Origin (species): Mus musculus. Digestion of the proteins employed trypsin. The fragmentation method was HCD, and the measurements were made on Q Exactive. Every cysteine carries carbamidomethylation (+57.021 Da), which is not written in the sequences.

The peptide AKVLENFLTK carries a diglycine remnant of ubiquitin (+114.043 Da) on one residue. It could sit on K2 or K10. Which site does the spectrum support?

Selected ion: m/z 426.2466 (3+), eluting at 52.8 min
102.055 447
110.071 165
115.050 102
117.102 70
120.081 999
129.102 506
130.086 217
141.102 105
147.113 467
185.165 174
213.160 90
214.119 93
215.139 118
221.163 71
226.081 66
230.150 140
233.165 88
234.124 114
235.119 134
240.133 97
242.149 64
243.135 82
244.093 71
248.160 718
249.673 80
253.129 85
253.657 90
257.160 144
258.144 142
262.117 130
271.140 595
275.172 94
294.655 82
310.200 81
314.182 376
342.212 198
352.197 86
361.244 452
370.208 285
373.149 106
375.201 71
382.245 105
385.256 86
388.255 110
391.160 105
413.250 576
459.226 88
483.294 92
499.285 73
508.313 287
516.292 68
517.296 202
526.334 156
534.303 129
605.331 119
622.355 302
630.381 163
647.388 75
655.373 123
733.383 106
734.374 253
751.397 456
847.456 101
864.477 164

The signal assigned to y1+ at 147.113, y2+ at 248.160 and b3+ at 413.250 is compatible with K2 and not with K10. Site assignment: K2 (AK[+114.0429]VLENFLTK).

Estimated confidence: 0.99
Explained peaks: y1+ (147.113), y2+ (248.160), y3+ (361.244), y4+ (508.313), y5+ (622.355), y6+ (751.397), y7+ (864.477), b2+ (314.182), b3+ (413.250), b4+ (526.334), b5+ (655.373), y1-H2O+ (129.102), y1-NH3+ (130.086), y2-H2O+ (230.150), y5-NH3+ (605.331), y6-H2O+ (733.383), y6-NH3+ (734.374), y7-NH3+ (847.456), a3+ (385.256), internal-VL-CO (185.165), internal-VL (213.160), internal-LT (215.139), internal-EN-H2O (226.081), internal-NF-CO (234.124), internal-LE (243.135), internal-EN (244.093), internal-NF (262.117), internal-K[+114.0429]V (342.212), internal-ENF-H2O (373.149), internal-NFL (375.201), internal-ENF (391.160), immonium E (102.055), immonium F (120.081)
Further peaks fit a co-eluting peptide: LPHSVLLEIQK (3+, m/z 426.26): y2+ (275.172), y3+ (388.255), y4+ (517.296), b5+ (534.303), y5+ (630.381), b6+ (647.388)